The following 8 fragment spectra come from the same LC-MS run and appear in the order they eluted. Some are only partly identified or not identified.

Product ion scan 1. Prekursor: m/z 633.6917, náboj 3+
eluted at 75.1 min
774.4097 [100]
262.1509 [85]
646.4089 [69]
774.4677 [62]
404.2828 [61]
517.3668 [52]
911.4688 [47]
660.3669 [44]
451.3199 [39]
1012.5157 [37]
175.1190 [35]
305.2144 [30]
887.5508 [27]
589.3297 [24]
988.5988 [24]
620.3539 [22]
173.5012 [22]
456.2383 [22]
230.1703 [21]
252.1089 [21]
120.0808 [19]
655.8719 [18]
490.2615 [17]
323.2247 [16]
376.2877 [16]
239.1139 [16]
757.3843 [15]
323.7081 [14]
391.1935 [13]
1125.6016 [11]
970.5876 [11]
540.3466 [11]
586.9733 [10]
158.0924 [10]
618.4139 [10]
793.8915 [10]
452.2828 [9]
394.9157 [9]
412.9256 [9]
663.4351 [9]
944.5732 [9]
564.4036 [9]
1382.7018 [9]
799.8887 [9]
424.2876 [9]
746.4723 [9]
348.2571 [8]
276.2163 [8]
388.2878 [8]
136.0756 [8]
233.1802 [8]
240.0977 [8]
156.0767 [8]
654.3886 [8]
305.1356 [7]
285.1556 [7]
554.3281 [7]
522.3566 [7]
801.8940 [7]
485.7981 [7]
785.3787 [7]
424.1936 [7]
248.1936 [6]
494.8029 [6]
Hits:
1. [+304.2071]-VLEQLTHNAVVESR (99%)
What each peak is:
774.4097 [100] [y7]
262.1509 [85] [y2]
646.4089 [69] [b3]
774.4677 [62] [b4]
404.2828 [61] [b1]
517.3668 [52] [b2]
911.4688 [47] [y8]
660.3669 [44] [y6]
451.3199 [39] [n/a]
1012.5157 [37] [y9]
175.1190 [35] [y1]
305.2144 [30] [tag ion]
887.5508 [27] [b5]
589.3297 [24] [y5]
988.5988 [24] [b6]
620.3539 [22] [b8^2]
173.5012 [22] [n/a]
456.2383 [22] [y8^2]
230.1703 [21] [n/a]
252.1089 [21] [int HN]
120.0808 [19] [n/a]
655.8719 [18] [b9^2]
490.2615 [17] [y4]
323.2247 [16] [n/a]
376.2877 [16] [a1]
239.1139 [16] [int TH]
757.3843 [15] [y7-NH3]
323.7081 [14] [n/a]
391.1935 [13] [y3]
1125.6016 [11] [y10]
970.5876 [11] [b6-H2O]
540.3466 [11] [n/a]
586.9733 [10] [n/a]
158.0924 [10] [y1-NH3]
618.4139 [10] [a3]
793.8915 [10] [n/a]
452.2828 [9] [n/a]
394.9157 [9] [n/a]
412.9256 [9] [n/a]
663.4351 [9] [n/a]
944.5732 [9] [n/a]
564.4036 [9] [n/a]
1382.7018 [9] [y12]
799.8887 [9] [n/a]
424.2876 [9] [n/a]
746.4723 [9] [a4]
348.2571 [8] [n/a]
276.2163 [8] [n/a]
388.2878 [8] [n/a]
136.0756 [8] [n/a]
233.1802 [8] [n/a]
240.0977 [8] [n/a]
156.0767 [8] [n/a]
654.3886 [8] [n/a]
305.1356 [7] [n/a]
285.1556 [7] [int NAV]
554.3281 [7] [b7-H2O^2]
522.3566 [7] [n/a]
801.8940 [7] [n/a]
485.7981 [7] [n/a]
785.3787 [7] [n/a]
424.1936 [7] [int THNA]
248.1936 [6] [n/a]
494.8029 [6] [n/a]

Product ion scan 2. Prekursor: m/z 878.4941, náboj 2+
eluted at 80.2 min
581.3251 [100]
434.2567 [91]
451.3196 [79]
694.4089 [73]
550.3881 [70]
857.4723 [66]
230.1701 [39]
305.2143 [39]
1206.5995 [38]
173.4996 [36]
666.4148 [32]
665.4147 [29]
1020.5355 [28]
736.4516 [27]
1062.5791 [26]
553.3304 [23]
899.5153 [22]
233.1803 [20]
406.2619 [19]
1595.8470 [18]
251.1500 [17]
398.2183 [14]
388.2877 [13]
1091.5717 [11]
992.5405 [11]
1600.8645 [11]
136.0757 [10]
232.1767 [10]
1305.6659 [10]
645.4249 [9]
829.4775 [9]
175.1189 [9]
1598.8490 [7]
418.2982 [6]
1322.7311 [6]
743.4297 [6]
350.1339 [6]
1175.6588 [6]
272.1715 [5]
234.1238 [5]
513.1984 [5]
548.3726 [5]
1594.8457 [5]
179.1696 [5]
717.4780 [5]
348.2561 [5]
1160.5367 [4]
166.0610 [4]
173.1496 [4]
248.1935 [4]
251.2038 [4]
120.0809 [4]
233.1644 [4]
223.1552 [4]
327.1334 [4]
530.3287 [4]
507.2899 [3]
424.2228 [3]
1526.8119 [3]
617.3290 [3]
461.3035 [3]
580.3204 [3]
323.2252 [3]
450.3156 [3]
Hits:
1. [+304.2071]-EFIYYADVK[+304.2071] (99%)
What each peak is:
581.3251 [100] [b2]
434.2567 [91] [b1]
451.3196 [79] [y1]
694.4089 [73] [b3]
550.3881 [70] [y2]
857.4723 [66] [b4]
230.1701 [39] [n/a]
305.2143 [39] [tag ion]
1206.5995 [38] [b7]
173.4996 [36] [n/a]
666.4148 [32] [a3]
665.4147 [29] [y3]
1020.5355 [28] [b5]
736.4516 [27] [y4]
1062.5791 [26] [y6]
553.3304 [23] [a2]
899.5153 [22] [y5]
233.1803 [20] [n/a]
406.2619 [19] [a1]
1595.8470 [18] [n/a]
251.1500 [17] [n/a]
398.2183 [14] [n/a]
388.2877 [13] [n/a]
1091.5717 [11] [b6]
992.5405 [11] [a5]
1600.8645 [11] [n/a]
136.0757 [10] [Y immonium]
232.1767 [10] [n/a]
1305.6659 [10] [b8]
645.4249 [9] [n/a]
829.4775 [9] [a4]
175.1189 [9] [n/a]
1598.8490 [7] [n/a]
418.2982 [6] [n/a]
1322.7311 [6] [y8]
743.4297 [6] [n/a]
350.1339 [6] [int YAD]
1175.6588 [6] [y7]
272.1715 [5] [n/a]
234.1238 [5] [n/a]
513.1984 [5] [int YYAD]
548.3726 [5] [n/a]
1594.8457 [5] [n/a]
179.1696 [5] [n/a]
717.4780 [5] [n/a]
348.2561 [5] [n/a]
1160.5367 [4] [n/a]
166.0610 [4] [n/a]
173.1496 [4] [n/a]
248.1935 [4] [n/a]
251.2038 [4] [n/a]
120.0809 [4] [F immonium]
233.1644 [4] [n/a]
223.1552 [4] [n/a]
327.1334 [4] [int YY]
530.3287 [4] [n/a]
507.2899 [3] [n/a]
424.2228 [3] [int FIY]
1526.8119 [3] [n/a]
617.3290 [3] [n/a]
461.3035 [3] [n/a]
580.3204 [3] [n/a]
323.2252 [3] [n/a]
450.3156 [3] [n/a]

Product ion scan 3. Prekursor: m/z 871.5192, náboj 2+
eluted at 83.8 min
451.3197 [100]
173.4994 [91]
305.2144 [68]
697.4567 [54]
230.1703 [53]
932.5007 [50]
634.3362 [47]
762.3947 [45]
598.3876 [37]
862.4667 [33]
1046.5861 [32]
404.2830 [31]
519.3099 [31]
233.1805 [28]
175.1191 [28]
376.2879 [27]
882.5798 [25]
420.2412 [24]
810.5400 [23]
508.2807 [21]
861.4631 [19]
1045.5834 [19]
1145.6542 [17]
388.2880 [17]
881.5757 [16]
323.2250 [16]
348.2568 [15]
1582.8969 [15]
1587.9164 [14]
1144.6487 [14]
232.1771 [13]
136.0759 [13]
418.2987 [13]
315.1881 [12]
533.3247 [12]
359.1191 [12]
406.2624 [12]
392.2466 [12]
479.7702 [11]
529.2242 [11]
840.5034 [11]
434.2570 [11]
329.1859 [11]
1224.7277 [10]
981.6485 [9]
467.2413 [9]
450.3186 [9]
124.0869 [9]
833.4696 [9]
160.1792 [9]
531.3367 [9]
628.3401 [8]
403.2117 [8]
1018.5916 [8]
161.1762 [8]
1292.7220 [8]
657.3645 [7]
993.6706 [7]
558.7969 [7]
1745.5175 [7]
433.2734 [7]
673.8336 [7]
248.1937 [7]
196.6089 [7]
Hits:
1. [+304.2071]-VDDQVAIVFK[+304.2071] (99%)
What each peak is:
451.3197 [100] [y1]
173.4994 [91] [n/a]
305.2144 [68] [tag ion]
697.4567 [54] [y3]
230.1703 [53] [n/a]
932.5007 [50] [b6]
634.3362 [47] [b3]
762.3947 [45] [b4]
598.3876 [37] [y2]
862.4667 [33] [n/a]
1046.5861 [32] [n/a]
404.2830 [31] [b1]
519.3099 [31] [b2]
233.1805 [28] [n/a]
175.1191 [28] [n/a]
376.2879 [27] [a1]
882.5798 [25] [n/a]
420.2412 [24] [n/a]
810.5400 [23] [y4]
508.2807 [21] [n/a]
861.4631 [19] [b5]
1045.5834 [19] [b7]
1145.6542 [17] [b8 isotope]
388.2880 [17] [n/a]
881.5757 [16] [y5]
323.2250 [16] [n/a]
348.2568 [15] [n/a]
1582.8969 [15] [n/a]
1587.9164 [14] [n/a]
1144.6487 [14] [b8]
232.1771 [13] [n/a]
136.0759 [13] [n/a]
418.2987 [13] [n/a]
315.1881 [12] [n/a]
533.3247 [12] [n/a]
359.1191 [12] [int DDQ]
406.2624 [12] [n/a]
392.2466 [12] [n/a]
479.7702 [11] [n/a]
529.2242 [11] [n/a]
840.5034 [11] [n/a]
434.2570 [11] [n/a]
329.1859 [11] [n/a]
1224.7277 [10] [n/a]
981.6485 [9] [n/a]
467.2413 [9] [n/a]
450.3186 [9] [n/a]
124.0869 [9] [n/a]
833.4696 [9] [a5]
160.1792 [9] [n/a]
531.3367 [9] [n/a]
628.3401 [8] [n/a]
403.2117 [8] [n/a]
1018.5916 [8] [n/a]
161.1762 [8] [n/a]
1292.7220 [8] [n/a]
657.3645 [7] [n/a]
993.6706 [7] [n/a]
558.7969 [7] [n/a]
1745.5175 [7] [n/a]
433.2734 [7] [n/a]
673.8336 [7] [n/a]
248.1937 [7] [n/a]
196.6089 [7] [n/a]

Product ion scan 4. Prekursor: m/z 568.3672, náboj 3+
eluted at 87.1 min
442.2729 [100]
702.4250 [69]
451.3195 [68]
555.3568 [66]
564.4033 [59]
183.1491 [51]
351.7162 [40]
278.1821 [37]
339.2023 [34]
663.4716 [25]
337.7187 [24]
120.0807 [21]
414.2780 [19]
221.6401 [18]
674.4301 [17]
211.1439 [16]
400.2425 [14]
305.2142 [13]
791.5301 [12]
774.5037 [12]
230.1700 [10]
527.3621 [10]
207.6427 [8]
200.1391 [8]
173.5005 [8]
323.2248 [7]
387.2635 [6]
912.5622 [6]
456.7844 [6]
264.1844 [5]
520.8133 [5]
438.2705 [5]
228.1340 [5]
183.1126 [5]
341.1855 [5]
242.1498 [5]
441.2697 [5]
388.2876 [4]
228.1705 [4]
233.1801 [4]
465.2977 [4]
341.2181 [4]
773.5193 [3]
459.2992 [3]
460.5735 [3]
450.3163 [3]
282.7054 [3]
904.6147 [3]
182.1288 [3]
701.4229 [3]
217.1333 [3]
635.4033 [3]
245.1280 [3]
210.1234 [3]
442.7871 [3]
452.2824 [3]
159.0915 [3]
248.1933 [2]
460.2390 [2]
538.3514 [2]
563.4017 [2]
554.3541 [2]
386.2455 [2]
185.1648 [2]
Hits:
1. [+304.2071]-HLFPIQVIK[+304.2071] (99%)
What each peak is:
442.2729 [100] [b1]
702.4250 [69] [b3]
451.3195 [68] [y1]
555.3568 [66] [b2]
564.4033 [59] [y2]
183.1491 [51] [int PI-CO]
351.7162 [40] [b3^2]
278.1821 [37] [b2^2]
339.2023 [34] [int PIQ]
663.4716 [25] [y3]
337.7187 [24] [n/a]
120.0807 [21] [F immonium]
414.2780 [19] [a1]
221.6401 [18] [b1^2]
674.4301 [17] [a3]
211.1439 [16] [int PI]
400.2425 [14] [b4^2]
305.2142 [13] [tag ion]
791.5301 [12] [y4]
774.5037 [12] [y4-NH3]
230.1700 [10] [n/a]
527.3621 [10] [a2]
207.6427 [8] [n/a]
200.1391 [8] [int QV-CO]
173.5005 [8] [n/a]
323.2248 [7] [n/a]
387.2635 [6] [n/a]
912.5622 [6] [b5]
456.7844 [6] [b5^2]
264.1844 [5] [n/a]
520.8133 [5] [b6^2]
438.2705 [5] [int PIQV]
228.1340 [5] [int QV]
183.1126 [5] [n/a]
341.1855 [5] [n/a]
242.1498 [5] [int IQ]
441.2697 [5] [n/a]
388.2876 [4] [n/a]
228.1705 [4] [n/a]
233.1801 [4] [n/a]
465.2977 [4] [n/a]
341.2181 [4] [int IQV]
773.5193 [3] [y4-H2O]
459.2992 [3] [n/a]
460.5735 [3] [n/a]
450.3163 [3] [n/a]
282.7054 [3] [y2^2]
904.6147 [3] [y5]
182.1288 [3] [n/a]
701.4229 [3] [n/a]
217.1333 [3] [int FP-CO]
635.4033 [3] [n/a]
245.1280 [3] [int FP]
210.1234 [3] [n/a]
442.7871 [3] [n/a]
452.2824 [3] [n/a]
159.0915 [3] [n/a]
248.1933 [2] [n/a]
460.2390 [2] [n/a]
538.3514 [2] [n/a]
563.4017 [2] [n/a]
554.3541 [2] [n/a]
386.2455 [2] [n/a]
185.1648 [2] [n/a]

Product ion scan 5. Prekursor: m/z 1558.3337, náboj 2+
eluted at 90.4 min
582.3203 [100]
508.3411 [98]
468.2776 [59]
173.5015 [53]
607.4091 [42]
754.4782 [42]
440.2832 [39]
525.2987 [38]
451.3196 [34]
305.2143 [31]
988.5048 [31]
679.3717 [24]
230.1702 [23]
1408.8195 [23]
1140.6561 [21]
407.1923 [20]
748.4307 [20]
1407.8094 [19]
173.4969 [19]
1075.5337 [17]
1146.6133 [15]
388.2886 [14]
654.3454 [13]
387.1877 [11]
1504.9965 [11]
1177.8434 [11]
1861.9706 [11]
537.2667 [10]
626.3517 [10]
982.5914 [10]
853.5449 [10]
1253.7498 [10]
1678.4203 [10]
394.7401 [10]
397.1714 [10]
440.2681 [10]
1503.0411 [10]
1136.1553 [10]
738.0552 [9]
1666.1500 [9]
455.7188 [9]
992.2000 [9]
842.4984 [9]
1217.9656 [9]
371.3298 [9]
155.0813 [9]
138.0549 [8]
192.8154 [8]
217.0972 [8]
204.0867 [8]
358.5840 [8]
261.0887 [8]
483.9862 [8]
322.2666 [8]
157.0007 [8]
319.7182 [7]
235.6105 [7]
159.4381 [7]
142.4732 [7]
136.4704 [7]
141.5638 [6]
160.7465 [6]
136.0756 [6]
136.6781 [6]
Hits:
1. [+304.2071]-YGGPPPDSVYSGVQPGIGTEVFVGK[+304.2071] (99%)
What each peak is:
582.3203 [100] [b3]
508.3411 [98] [y2]
468.2776 [59] [b1]
173.5015 [53] [n/a]
607.4091 [42] [y3]
754.4782 [42] [y4]
440.2832 [39] [a1]
525.2987 [38] [b2]
451.3196 [34] [y1]
305.2143 [31] [tag ion]
988.5048 [31] [b7]
679.3717 [24] [b4]
230.1702 [23] [n/a]
1408.8195 [23] [y11 isotope]
1140.6561 [21] [y8]
407.1923 [20] [int PPPD]
748.4307 [20] [n/a]
1407.8094 [19] [y11]
173.4969 [19] [n/a]
1075.5337 [17] [b8]
1146.6133 [15] [n/a]
388.2886 [14] [n/a]
654.3454 [13] [n/a]
387.1877 [11] [int GTEV]
1504.9965 [11] [n/a]
1177.8434 [11] [n/a]
1861.9706 [11] [n/a]
537.2667 [10] [n/a]
626.3517 [10] [n/a]
982.5914 [10] [y6]
853.5449 [10] [y5]
1253.7498 [10] [y9]
1678.4203 [10] [n/a]
394.7401 [10] [n/a]
397.1714 [10] [int PPDS]
440.2681 [10] [n/a]
1503.0411 [10] [n/a]
1136.1553 [10] [n/a]
738.0552 [9] [n/a]
1666.1500 [9] [n/a]
455.7188 [9] [n/a]
992.2000 [9] [n/a]
842.4984 [9] [n/a]
1217.9656 [9] [n/a]
371.3298 [9] [n/a]
155.0813 [9] [int GP]
138.0549 [8] [n/a]
192.8154 [8] [n/a]
217.0972 [8] [n/a]
204.0867 [8] [n/a]
358.5840 [8] [n/a]
261.0887 [8] [n/a]
483.9862 [8] [n/a]
322.2666 [8] [n/a]
157.0007 [8] [n/a]
319.7182 [7] [n/a]
235.6105 [7] [n/a]
159.4381 [7] [n/a]
142.4732 [7] [n/a]
136.4704 [7] [n/a]
141.5638 [6] [n/a]
160.7465 [6] [n/a]
136.0756 [6] [Y immonium]
136.6781 [6] [n/a]

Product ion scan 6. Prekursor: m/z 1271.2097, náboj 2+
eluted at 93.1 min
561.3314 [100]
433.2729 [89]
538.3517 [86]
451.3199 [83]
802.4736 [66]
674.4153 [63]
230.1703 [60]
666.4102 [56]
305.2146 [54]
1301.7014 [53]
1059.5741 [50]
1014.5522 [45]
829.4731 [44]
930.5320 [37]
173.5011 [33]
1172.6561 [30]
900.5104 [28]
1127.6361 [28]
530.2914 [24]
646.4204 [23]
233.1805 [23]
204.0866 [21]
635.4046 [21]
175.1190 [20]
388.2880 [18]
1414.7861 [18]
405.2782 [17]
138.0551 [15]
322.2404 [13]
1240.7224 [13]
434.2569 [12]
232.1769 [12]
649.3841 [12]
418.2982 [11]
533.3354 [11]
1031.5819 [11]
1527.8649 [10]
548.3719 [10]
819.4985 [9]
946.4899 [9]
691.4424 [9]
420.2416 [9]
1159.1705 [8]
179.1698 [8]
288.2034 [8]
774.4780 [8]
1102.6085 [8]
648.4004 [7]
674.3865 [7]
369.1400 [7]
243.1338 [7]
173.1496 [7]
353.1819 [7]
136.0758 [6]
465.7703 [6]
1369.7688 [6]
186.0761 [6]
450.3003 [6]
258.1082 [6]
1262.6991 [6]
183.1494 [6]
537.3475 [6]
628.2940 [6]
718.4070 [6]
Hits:
1. [+304.2071]-QQLQQELELLNAYQSK[+304.2071] (99%)
What each peak is:
561.3314 [100] [b2]
433.2729 [89] [b1]
538.3517 [86] [y2]
451.3199 [83] [y1]
802.4736 [66] [b4]
674.4153 [63] [b3]
230.1703 [60] [n/a]
666.4102 [56] [y3]
305.2146 [54] [tag ion]
1301.7014 [53] [b8]
1059.5741 [50] [b6]
1014.5522 [45] [y6]
829.4731 [44] [y4]
930.5320 [37] [b5]
173.5011 [33] [n/a]
1172.6561 [30] [b7]
900.5104 [28] [y5]
1127.6361 [28] [y7]
530.2914 [24] [n/a]
646.4204 [23] [a3]
233.1805 [23] [n/a]
204.0866 [21] [n/a]
635.4046 [21] [n/a]
175.1190 [20] [n/a]
388.2880 [18] [n/a]
1414.7861 [18] [b9]
405.2782 [17] [a1]
138.0551 [15] [n/a]
322.2404 [13] [n/a]
1240.7224 [13] [y8]
434.2569 [12] [n/a]
232.1769 [12] [n/a]
649.3841 [12] [y3-NH3]
418.2982 [11] [n/a]
533.3354 [11] [a2]
1031.5819 [11] [a6]
1527.8649 [10] [b10]
548.3719 [10] [n/a]
819.4985 [9] [n/a]
946.4899 [9] [n/a]
691.4424 [9] [n/a]
420.2416 [9] [n/a]
1159.1705 [8] [n/a]
179.1698 [8] [n/a]
288.2034 [8] [n/a]
774.4780 [8] [a4]
1102.6085 [8] [n/a]
648.4004 [7] [y3-H2O]
674.3865 [7] [n/a]
369.1400 [7] [n/a]
243.1338 [7] [int EL]
173.1496 [7] [n/a]
353.1819 [7] [n/a]
136.0758 [6] [Y immonium]
465.7703 [6] [n/a]
1369.7688 [6] [y9]
186.0761 [6] [n/a]
450.3003 [6] [n/a]
258.1082 [6] [int QE]
1262.6991 [6] [precursor-NH3^2]
183.1494 [6] [n/a]
537.3475 [6] [n/a]
628.2940 [6] [n/a]
718.4070 [6] [n/a]

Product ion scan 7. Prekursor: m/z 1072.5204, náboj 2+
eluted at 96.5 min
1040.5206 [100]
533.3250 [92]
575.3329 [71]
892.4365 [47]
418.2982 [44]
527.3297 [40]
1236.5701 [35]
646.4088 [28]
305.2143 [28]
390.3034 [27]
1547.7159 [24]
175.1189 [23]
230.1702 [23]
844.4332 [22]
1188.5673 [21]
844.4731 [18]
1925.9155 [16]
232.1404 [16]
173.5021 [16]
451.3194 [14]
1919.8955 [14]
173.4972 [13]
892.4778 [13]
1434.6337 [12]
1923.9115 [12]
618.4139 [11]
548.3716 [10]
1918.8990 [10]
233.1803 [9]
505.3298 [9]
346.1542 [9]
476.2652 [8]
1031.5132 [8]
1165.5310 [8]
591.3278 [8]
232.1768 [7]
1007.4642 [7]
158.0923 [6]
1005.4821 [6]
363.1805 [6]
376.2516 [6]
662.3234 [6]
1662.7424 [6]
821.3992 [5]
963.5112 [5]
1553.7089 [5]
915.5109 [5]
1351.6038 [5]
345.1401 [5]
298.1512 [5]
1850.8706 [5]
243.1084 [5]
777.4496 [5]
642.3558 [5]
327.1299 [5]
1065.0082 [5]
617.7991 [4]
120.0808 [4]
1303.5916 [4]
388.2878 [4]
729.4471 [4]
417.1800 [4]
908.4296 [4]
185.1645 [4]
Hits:
1. [+304.2071]-LDLM[+15.9949]DAGTDAMDVLMGR (99%)
What each peak is:
1040.5206 [100] [precursor-CH4SO^2]
533.3250 [92] [b2]
575.3329 [71] [y5]
892.4365 [47] [y8]
418.2982 [44] [b1]
527.3297 [40] [n/a]
1236.5701 [35] [y12]
646.4088 [28] [b3]
305.2143 [28] [tag ion]
390.3034 [27] [a1]
1547.7159 [24] [y15-CH4SO]
175.1189 [23] [y1]
230.1702 [23] [n/a]
844.4332 [22] [n/a]
1188.5673 [21] [n/a]
844.4731 [18] [b5-CH4SO]
1925.9155 [16] [n/a]
232.1404 [16] [y2]
173.5021 [16] [n/a]
451.3194 [14] [n/a]
1919.8955 [14] [n/a]
173.4972 [13] [n/a]
892.4778 [13] [n/a]
1434.6337 [12] [y14-CH4SO]
1923.9115 [12] [n/a]
618.4139 [11] [a3]
548.3716 [10] [n/a]
1918.8990 [10] [n/a]
233.1803 [9] [n/a]
505.3298 [9] [a2]
346.1542 [9] [y3-NH3]
476.2652 [8] [y4]
1031.5132 [8] [n/a]
1165.5310 [8] [y11]
591.3278 [8] [n/a]
232.1768 [7] [n/a]
1007.4642 [7] [y9]
158.0923 [6] [y1-NH3]
1005.4821 [6] [n/a]
363.1805 [6] [y3]
376.2516 [6] [n/a]
662.3234 [6] [n/a]
1662.7424 [6] [y16-CH4SO]
821.3992 [5] [y7]
963.5112 [5] [n/a]
1553.7089 [5] [n/a]
915.5109 [5] [b6-CH4SO]
1351.6038 [5] [y13]
345.1401 [5] [int DAGT]
298.1512 [5] [n/a]
1850.8706 [5] [n/a]
243.1084 [5] [n/a]
777.4496 [5] [n/a]
642.3558 [5] [n/a]
327.1299 [5] [n/a]
1065.0082 [5] [n/a]
617.7991 [4] [n/a]
120.0808 [4] [n/a]
1303.5916 [4] [n/a]
388.2878 [4] [n/a]
729.4471 [4] [b4-CH4SO]
417.1800 [4] [int AMDV]
908.4296 [4] [n/a]
185.1645 [4] [n/a]

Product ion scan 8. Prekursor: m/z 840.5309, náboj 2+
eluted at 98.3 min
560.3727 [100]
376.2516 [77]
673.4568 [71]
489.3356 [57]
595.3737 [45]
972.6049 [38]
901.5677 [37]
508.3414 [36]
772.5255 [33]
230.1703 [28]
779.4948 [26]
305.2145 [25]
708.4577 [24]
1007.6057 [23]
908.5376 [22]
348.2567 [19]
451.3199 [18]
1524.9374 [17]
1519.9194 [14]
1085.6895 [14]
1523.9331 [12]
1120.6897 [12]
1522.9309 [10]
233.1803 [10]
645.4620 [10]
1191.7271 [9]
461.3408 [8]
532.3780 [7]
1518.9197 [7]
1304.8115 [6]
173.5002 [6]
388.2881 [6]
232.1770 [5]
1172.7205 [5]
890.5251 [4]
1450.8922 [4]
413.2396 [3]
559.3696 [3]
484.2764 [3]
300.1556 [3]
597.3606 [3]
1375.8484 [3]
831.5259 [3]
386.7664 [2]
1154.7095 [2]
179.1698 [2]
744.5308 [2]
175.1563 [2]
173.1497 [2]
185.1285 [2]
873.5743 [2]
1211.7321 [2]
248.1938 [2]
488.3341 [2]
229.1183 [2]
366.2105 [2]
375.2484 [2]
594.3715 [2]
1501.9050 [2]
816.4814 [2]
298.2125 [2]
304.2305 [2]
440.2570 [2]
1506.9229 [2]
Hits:
1. [+304.2071]-ALALVLQESK[+304.2071] (50%)
2. [+304.2071]-LAALVLQESK[+304.2071] (20%)
The peaks leave doubt about the order of one residue pair.
What each peak is for the leading candidate:
560.3727 [100] [b3]
376.2516 [77] [b1]
673.4568 [71] [b4]
489.3356 [57] [b2]
595.3737 [45] [n/a]
972.6049 [38] [n/a]
901.5677 [37] [n/a]
508.3414 [36] [n/a]
772.5255 [33] [b5]
230.1703 [28] [n/a]
779.4948 [26] [n/a]
305.2145 [25] [tag ion]
708.4577 [24] [n/a]
1007.6057 [23] [y6]
908.5376 [22] [y5]
348.2567 [19] [a1]
451.3199 [18] [y1]
1524.9374 [17] [n/a]
1519.9194 [14] [n/a]
1085.6895 [14] [n/a]
1523.9331 [12] [n/a]
1120.6897 [12] [y7]
1522.9309 [10] [n/a]
233.1803 [10] [n/a]
645.4620 [10] [a4]
1191.7271 [9] [y8]
461.3408 [8] [a2]
532.3780 [7] [a3]
1518.9197 [7] [n/a]
1304.8115 [6] [y9]
173.5002 [6] [n/a]
388.2881 [6] [n/a]
232.1770 [5] [n/a]
1172.7205 [5] [n/a]
890.5251 [4] [y5-H2O]
1450.8922 [4] [n/a]
413.2396 [3] [n/a]
559.3696 [3] [n/a]
484.2764 [3] [n/a]
300.1556 [3] [n/a]
597.3606 [3] [n/a]
1375.8484 [3] [n/a]
831.5259 [3] [precursor-H2O^2]
386.7664 [2] [n/a]
1154.7095 [2] [n/a]
179.1698 [2] [n/a]
744.5308 [2] [a5]
175.1563 [2] [n/a]
173.1497 [2] [n/a]
185.1285 [2] [int LA]
873.5743 [2] [n/a]
1211.7321 [2] [b9-H2O]
248.1938 [2] [n/a]
488.3341 [2] [n/a]
229.1183 [2] [n/a]
366.2105 [2] [n/a]
375.2484 [2] [n/a]
594.3715 [2] [n/a]
1501.9050 [2] [n/a]
816.4814 [2] [n/a]
298.2125 [2] [int LAL]
304.2305 [2] [n/a]
440.2570 [2] [n/a]
1506.9229 [2] [n/a]

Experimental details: Species of origin: Rattus norvegicus. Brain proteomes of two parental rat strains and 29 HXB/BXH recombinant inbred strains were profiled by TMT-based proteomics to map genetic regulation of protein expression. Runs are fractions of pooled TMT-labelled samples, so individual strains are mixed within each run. Sample conditions: material: whole brain. Enzymatic digestion was performed using trypsin. Precursors were fragmented using HCD; instrument: Orbitrap Fusion.